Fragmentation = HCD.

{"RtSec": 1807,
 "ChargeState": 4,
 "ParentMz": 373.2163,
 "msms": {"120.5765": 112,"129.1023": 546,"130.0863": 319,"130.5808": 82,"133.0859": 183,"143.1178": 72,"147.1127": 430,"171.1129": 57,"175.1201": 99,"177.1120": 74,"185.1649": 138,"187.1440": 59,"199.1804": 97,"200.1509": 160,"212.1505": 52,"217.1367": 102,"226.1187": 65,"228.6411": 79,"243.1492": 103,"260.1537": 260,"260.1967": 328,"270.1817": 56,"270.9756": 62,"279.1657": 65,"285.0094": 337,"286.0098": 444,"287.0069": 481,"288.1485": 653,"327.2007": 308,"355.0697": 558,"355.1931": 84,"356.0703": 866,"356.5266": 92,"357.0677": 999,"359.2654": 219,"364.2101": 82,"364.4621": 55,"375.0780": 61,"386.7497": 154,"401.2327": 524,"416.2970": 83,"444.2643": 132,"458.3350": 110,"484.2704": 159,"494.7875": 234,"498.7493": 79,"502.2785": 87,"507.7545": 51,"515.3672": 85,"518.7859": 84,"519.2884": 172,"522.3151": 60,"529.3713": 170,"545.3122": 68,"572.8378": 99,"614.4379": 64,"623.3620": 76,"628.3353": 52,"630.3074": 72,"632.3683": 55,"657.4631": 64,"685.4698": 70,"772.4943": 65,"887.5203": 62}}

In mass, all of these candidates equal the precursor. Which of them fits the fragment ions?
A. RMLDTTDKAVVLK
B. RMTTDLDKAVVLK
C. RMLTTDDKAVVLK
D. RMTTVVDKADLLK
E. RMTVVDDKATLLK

C, that is, RMLTTDDKAVVLK.

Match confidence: very high
Ions assigned: 288.1485 b2 | 129.1023 y1-H2O | 401.2327 b3 | 147.1127 y1 | 260.1967 y2 | 130.0863 y1-NH3 | 260.1537 a2 | 494.7875 y9++ | 359.2654 y3 | 529.3713 y5 | 484.2704 b4-H2O | 386.7497 y7++ | 444.2643 y8++ | 458.3350 y4 | 502.2785 b4 | 545.3122 y10++ | 772.4943 y7 | 657.4631 y6 | 887.5203 y8 | 270.1817 int AVV | 507.7545 b9-H2O++